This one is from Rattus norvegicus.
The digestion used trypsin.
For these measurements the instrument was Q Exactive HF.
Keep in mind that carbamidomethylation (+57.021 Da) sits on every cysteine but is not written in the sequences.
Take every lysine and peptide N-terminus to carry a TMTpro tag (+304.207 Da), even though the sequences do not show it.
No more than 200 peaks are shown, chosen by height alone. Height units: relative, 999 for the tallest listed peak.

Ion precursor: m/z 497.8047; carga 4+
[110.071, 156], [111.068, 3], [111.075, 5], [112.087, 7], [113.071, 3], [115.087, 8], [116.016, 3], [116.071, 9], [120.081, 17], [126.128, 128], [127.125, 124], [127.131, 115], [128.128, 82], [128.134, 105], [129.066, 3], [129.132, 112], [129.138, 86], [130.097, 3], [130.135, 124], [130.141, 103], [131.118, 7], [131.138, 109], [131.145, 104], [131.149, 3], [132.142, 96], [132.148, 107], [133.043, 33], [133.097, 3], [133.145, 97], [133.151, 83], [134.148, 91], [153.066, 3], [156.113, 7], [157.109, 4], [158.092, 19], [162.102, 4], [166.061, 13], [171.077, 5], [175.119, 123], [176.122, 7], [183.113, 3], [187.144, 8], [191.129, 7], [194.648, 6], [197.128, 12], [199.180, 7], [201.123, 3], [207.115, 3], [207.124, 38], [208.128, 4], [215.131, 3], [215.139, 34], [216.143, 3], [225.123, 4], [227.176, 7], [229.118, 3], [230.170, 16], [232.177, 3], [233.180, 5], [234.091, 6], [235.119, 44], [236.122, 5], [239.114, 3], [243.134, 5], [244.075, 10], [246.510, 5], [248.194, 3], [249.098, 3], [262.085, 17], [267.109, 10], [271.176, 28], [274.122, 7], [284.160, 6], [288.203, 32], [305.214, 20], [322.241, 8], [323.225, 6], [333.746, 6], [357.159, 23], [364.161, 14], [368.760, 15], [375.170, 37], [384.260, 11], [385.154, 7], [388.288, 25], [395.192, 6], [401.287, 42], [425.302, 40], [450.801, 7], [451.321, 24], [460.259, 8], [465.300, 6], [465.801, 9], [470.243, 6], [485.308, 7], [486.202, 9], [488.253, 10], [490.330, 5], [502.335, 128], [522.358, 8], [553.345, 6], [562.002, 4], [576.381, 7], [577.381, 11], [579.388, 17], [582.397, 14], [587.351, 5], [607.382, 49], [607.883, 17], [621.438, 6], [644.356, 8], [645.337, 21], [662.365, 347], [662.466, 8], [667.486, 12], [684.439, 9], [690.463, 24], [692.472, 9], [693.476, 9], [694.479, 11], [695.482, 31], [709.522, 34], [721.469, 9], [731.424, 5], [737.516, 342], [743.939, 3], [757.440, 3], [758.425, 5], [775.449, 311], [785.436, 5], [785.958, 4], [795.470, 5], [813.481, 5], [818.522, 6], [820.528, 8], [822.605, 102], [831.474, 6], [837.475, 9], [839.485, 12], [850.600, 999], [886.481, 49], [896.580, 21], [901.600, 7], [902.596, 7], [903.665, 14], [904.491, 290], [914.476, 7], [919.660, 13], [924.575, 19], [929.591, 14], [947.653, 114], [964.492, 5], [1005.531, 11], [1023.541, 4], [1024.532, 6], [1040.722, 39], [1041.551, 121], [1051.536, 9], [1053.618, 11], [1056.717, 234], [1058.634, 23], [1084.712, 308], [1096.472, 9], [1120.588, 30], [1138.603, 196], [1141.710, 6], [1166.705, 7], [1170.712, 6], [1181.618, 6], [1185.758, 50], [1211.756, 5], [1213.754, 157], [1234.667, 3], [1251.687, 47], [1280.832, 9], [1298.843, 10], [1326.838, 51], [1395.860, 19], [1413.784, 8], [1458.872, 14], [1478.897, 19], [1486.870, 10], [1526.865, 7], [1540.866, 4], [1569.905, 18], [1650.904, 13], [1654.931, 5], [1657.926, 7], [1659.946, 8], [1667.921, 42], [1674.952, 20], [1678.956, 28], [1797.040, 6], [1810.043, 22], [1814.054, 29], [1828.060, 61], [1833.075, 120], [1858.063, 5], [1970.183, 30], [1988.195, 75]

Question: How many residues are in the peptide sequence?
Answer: Peptide length = 11 residues.

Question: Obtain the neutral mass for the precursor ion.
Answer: That works out to 1987.190 Da: (m/z − 1.00728) × 4.

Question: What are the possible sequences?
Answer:
- KLPHELCTLIR - 0.99

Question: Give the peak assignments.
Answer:
175.119 y1
288.203 y2
401.287 y3
502.335 y4
662.365 y5
775.449 y6
904.491 y7
1041.551 y8
1138.603 y9
1251.687 y10
737.516 b1
850.600 b2
947.653 b3
1084.712 b4
1213.754 b5
607.382 b5^2
1326.838 b6
1486.870 b7
743.939 b7^2
157.109 y1-18
158.092 y1-17
271.176 y2-17
384.260 y3-17
485.308 y4-17
644.356 y5-18
645.337 y5-17
757.440 y6-18
758.425 y6-17
886.481 y7-18
1023.541 y8-18
1024.532 y8-17
1120.588 y9-18
1234.667 y10-17
1569.905 b8-18
709.522 a1
822.605 a2
919.660 a3
1056.717 a4
1185.758 a5
1298.843 a6
1458.872 a7
1988.195 precursor
187.144 internal TL-28
197.128 internal TL-18
199.180 internal LI-28
207.124 internal PH-28
215.139 internal TL
225.123 internal EL-18
227.176 internal LI
234.091 internal CT-28
235.119 internal PH
239.114 internal HE-28
243.134 internal EL
244.075 internal CT-18
249.098 internal HE-18
262.085 internal CT
267.109 internal HE
274.122 internal LC
357.159 internal LCT-18
364.161 internal PHE
375.170 internal LCT
488.253 internal LCTL
110.071 Imm-H
112.087 Imm-R-17
133.043 Imm-C(cam)
305.214 cleaved tag
126.128 tag reporter
127.125 tag reporter
127.131 tag reporter
128.128 tag reporter
128.134 tag reporter
129.132 tag reporter
129.138 tag reporter
130.135 tag reporter
130.141 tag reporter
131.138 tag reporter
131.145 tag reporter
131.149 tag reporter
132.142 tag reporter
132.148 tag reporter
133.145 tag reporter
133.151 tag reporter
134.148 tag reporter
111.075 Imm-H isotope
176.122 y1 isotope
208.128 internal PH-28 isotope
216.143 internal TL isotope
236.122 internal PH isotope
607.883 b5^2 isotope

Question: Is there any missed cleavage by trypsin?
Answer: The sequence shows 1: after K1.